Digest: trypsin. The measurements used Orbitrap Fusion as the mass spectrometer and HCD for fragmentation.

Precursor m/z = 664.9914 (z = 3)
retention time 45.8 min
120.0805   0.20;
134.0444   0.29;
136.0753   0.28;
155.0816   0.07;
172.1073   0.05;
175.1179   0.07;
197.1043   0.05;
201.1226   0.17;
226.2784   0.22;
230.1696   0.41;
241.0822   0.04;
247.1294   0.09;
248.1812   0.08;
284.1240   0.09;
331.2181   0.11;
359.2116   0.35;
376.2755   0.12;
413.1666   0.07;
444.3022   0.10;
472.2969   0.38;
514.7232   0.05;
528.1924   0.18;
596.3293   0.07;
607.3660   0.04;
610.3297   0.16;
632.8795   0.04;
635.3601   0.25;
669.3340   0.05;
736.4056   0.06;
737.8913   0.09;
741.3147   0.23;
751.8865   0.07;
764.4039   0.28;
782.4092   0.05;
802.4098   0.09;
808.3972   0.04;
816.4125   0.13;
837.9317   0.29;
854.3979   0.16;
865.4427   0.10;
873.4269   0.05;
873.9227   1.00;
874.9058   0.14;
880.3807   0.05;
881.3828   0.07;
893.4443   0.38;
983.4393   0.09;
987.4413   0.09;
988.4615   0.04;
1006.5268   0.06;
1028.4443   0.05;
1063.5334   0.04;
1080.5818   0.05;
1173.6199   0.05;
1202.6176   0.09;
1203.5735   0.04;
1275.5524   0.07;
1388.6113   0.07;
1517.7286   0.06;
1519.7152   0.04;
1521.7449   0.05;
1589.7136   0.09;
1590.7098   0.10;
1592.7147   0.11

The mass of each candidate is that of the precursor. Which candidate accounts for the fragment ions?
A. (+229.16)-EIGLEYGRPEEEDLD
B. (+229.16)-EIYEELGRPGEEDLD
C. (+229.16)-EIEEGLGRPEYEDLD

Answer: B ((+229.16)-EIYEELGRPGEEDLD). Matched b and y ions per candidate: 7 for A, 13 for B and 7 for C.

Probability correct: 99%
Identified fragments: 873.92 = b13++; 230.17 = intact tag; 472.30 = b2; 893.44 = b5; 359.21 = b1; 134.04 = y1; 764.40 = b4; 136.08 = Imm-Y; 635.36 = b3; 528.19 = PGEED internal; 610.33 = b8++; 816.41 = b12++; 331.22 = a1; 444.30 = a2; 987.44 = y9; 284.12 = PGE internal; 1202.62 = b8-NH3; 247.13 = y2; 413.17 = PGEE internal; 155.08 = PG internal; 751.89 = b11++; 1006.53 = b6; 736.41 = a4; 607.37 = a3